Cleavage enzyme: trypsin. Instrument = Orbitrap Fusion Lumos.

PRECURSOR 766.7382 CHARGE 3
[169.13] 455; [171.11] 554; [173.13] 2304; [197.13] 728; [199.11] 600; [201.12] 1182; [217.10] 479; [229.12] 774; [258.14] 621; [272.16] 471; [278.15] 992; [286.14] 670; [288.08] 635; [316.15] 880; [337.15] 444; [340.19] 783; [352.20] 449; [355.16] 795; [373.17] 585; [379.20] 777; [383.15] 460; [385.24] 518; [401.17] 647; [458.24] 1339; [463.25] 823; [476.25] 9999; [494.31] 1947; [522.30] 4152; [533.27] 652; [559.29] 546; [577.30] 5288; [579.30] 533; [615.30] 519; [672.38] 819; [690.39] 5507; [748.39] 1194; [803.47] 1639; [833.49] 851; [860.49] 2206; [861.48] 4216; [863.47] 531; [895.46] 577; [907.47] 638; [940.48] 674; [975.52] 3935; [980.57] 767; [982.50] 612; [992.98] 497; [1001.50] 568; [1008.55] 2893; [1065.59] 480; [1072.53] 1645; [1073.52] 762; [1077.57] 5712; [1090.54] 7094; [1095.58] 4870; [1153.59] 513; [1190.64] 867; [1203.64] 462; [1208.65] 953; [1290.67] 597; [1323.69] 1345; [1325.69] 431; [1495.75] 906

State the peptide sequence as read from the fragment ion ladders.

The precursor ion (m/z 766.7382, charge 3+) has a neutral mass of 2297.193 Da.

Starting from water plus a proton (19.018), the y series reads from the C-terminus:
y2 278.15: +259.13 = a gap that fits K + M (order open)
y3 379.20: +101.05 = T
y4 476.25: +97.05 = P
y5 577.30: +101.05 = T
y6 690.39: +113.09 = L/I
y7 803.47: +113.08 = L/I
y8 860.49: +57.02 = G
y9 975.52: +115.03 = perhaps D
y10 1090.54: +115.02 = D
y11 1203.64: +113.10 = L/I
The gap from the last y ion to the whole peptide (MH+) is 1094.56, which corresponds to a gap (residues unknown)

b fragments, read from the N-terminus, starting with one proton (1.007):
b2 171.11: +170.10 = a gap that fits A + V, or G + L/I (order open)
b3 272.16: +101.05 = T
b4 385.24: +113.08 = L/I
b5 522.30: +137.06 = H
b7 748.39: +226.09 = a gap that fits E + P (order open)
b8 861.48: +113.09 = L/I
b9 1008.55: +147.07 = F
b10 1095.58: +87.03 = S
b11 1208.65: +113.07 = L/I
b12 1323.69: +115.04 = D
b14 1495.75: +172.06 = a gap that fits D + G (order open)

Together the steps give [170.10]TLH[226.09]LFSLD[115.03]GLLTPT[259.13], with each open stretch written as its mass. L = Leu or Ile.

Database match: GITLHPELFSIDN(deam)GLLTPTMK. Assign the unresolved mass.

170.10: GI, 170.106 by calculation
226.09: PE, 226.095 by calculation
115.03: N(deam), 115.027 by calculation
259.13: MK, 259.135 by calculation
Total: 2297.198 Da calculated, 2297.193 Da from the precursor.

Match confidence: 0.99
Peaks accounted for:
b2: 171.11
SI-CO internal: 173.13
TP internal: 199.11
SI internal: 201.12
ID internal: 229.12
b3: 272.16
y2: 278.15
N(deam)GL internal: 286.14
DN(deam)G internal: 288.08
SID internal: 316.15
PEL internal: 340.19
TLH internal: 352.20
y3: 379.20
b4: 385.24
IDN(deam)G internal: 401.17
y4-H2O: 458.24
y4: 476.25
a5: 494.31
b5: 522.30
y5-H2O: 559.29
y5: 577.30
y6-H2O: 672.38
y6: 690.39
b7: 748.39
y7: 803.47
a8: 833.49
y8: 860.49
b8: 861.48
y9: 975.52
b9: 1008.55
y10-H2O: 1072.53
y10-NH3: 1073.52
b10-H2O: 1077.57
y10: 1090.54
b10: 1095.58
b11-H2O: 1190.64
y11: 1203.64
b11: 1208.65
b12: 1323.69
b14: 1495.75